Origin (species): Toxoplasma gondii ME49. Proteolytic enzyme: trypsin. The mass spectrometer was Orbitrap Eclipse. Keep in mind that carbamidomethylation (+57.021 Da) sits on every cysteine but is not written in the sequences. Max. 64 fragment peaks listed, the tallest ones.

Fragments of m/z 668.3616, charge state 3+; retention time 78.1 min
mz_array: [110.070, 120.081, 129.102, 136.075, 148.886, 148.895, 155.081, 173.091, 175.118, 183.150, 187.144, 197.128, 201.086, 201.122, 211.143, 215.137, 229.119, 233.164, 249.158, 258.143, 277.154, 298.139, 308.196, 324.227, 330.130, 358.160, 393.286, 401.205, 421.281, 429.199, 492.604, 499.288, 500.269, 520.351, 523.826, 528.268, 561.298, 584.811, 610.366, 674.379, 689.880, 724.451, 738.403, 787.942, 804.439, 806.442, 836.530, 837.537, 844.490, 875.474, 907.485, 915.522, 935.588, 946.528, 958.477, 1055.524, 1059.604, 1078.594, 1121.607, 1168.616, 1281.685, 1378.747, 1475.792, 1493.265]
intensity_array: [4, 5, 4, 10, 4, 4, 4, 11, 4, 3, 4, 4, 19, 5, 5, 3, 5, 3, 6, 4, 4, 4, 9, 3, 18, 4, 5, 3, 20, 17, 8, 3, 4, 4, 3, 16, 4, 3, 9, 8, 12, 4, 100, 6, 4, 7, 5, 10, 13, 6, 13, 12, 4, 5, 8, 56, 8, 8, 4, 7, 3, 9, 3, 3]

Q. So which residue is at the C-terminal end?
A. Arginine (R).

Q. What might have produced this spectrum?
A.
  AEEVVPPLLPPGKWEGER, firm

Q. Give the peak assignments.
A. 175.118 -> y1, 958.477 -> y8, 1055.524 -> y9, 1168.616 -> y10, 584.811 -> y10^2, 1281.685 -> y11, 1378.747 -> y12, 689.880 -> y12^2, 1475.792 -> y13, 738.403 -> y13^2, 787.942 -> y14^2, 201.086 -> b2, 330.130 -> b3, 429.199 -> b4, 528.268 -> b5, 173.091 -> a2, 401.205 -> a4, 500.269 -> a5, 155.081 -> PG internal, 183.150 -> PL-CO internal, 197.128 -> VP internal, 201.122 -> EV-CO internal, 211.143 -> PL internal, 229.119 -> EV internal, 308.196 -> PPL internal, 324.227 -> PLL internal, 358.160 -> EEV internal, 421.281 -> PPLL internal

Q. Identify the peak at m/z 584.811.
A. mz=584.811; ion=y10^2; description=the last 10 residues (LPPGKWEGER), charge 2+

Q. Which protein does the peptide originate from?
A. Inner membrane complex protein IMC2A (IMC2A, S8G6H2), residues 322 to 339.